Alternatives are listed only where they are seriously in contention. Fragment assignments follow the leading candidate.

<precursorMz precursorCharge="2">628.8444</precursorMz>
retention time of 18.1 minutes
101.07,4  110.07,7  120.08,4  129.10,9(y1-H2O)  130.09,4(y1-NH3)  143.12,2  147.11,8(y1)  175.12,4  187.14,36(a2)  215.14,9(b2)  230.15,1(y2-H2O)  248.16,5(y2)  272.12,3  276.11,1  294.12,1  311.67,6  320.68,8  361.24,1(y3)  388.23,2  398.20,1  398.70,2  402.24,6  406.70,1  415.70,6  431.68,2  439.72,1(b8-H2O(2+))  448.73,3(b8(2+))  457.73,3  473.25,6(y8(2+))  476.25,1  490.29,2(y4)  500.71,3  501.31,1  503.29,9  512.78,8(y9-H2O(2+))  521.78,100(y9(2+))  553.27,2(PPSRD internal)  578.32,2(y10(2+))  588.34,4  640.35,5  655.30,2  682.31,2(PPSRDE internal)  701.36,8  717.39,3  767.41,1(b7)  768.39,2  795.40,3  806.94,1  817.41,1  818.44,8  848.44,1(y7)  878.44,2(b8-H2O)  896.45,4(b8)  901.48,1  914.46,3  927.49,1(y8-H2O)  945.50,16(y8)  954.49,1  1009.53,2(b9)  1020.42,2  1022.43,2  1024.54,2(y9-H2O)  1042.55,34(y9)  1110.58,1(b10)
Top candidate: TLPPSRDELTK, 99%
Mods: none
Calculated monoisotopic mass: 1255.6772 Da
Error: -2.4 ppm
Neutral mass: 1255.674 Da
Specificity: one end was not made by the enzyme

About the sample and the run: The study's record names Homo sapiens and Mycobacterium tuberculosis H37Rv. Sample conditions: material: exhaled breath condensate; extract: total protein, trypsin digest. The sample was digested using trypsin. Data acquired on Q Exactive HF-X.